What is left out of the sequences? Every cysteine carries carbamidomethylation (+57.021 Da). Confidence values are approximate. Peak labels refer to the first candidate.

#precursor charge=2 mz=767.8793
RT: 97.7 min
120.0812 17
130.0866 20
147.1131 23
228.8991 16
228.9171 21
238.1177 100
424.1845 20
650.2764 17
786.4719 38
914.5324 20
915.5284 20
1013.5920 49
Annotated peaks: 147.1131 y1 +K; 786.4719 y7; 914.5324 y8 +Q; 1013.5920 y9 +V; 130.0866 y1-NH3; 424.1845 b5-H3PO4; 915.5284 y8 13C
Top candidate: ADS[+79.9663]PAVQQDLLAVK
Confidence: very likely
Modifications: phosphorylation on S3
Formula: C63H108N17O25P
Precursor error: +0.0 ppm
Explained intensity: 53%
Cleavages seen: 4 of 13
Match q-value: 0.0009
Protein match: GHMP kinase C-terminal domain-containing protein (mvk-1, A0A8S4QB65)
Species: Caenorhabditis elegans
Order not fixed by the main ion series: A1-A5, Q8-V13

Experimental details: The sample was taken from Caenorhabditis elegans. Young adult worms sonicated in PTS buffer; biotinylated proteins enriched on streptavidin agarose; reduced, alkylated, trypsin digested, detergent removed, C18 desalted. Sample conditions: material: whole animals, neuronal proteins labelled by TurboID; genotype: pan-neuronal pkc-1(A160E) gain of function; pan-neuronal TurboID; time: young adult; extract: streptavidin-enriched proteins, phosphopeptides. Proteolysis: trypsin. Measured on Q Exactive HF (HCD).